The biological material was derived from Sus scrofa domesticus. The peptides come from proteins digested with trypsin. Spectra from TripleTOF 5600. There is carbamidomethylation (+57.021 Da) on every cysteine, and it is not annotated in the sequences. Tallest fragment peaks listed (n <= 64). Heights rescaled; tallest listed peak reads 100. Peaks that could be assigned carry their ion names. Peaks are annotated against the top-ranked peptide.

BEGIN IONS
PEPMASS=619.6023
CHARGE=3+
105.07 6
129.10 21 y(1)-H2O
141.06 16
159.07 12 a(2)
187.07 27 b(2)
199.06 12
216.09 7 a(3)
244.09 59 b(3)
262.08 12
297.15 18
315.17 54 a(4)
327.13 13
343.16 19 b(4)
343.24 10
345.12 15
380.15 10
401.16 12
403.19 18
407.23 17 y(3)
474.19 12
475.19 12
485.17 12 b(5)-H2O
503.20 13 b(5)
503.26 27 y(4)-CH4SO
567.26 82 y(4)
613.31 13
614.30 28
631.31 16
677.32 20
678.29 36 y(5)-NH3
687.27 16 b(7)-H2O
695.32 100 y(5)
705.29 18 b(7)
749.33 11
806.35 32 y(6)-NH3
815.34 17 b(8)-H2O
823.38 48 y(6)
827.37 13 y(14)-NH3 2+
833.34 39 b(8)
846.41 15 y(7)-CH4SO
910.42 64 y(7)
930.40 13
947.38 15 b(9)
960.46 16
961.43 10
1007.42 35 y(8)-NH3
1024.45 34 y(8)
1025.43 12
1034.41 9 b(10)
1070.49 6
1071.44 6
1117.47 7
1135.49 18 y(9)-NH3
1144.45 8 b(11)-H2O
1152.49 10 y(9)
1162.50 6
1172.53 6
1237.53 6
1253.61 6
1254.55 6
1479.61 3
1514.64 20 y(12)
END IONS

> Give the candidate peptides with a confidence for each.
GEGVCTTQNSQQCM[+15.9949]LK (very strong, 99%)

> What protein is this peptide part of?
Acrosomal vesicle protein 1 (ACRV1, D3K5J6), residues 212 to 227.

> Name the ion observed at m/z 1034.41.
Ion b(10) is the peak at m/z 1034.41: the first 10 residues (GEGVCTTQNS), charge 1+.

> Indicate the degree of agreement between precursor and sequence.
Calc. m/z 619.6027, error -0.6 ppm.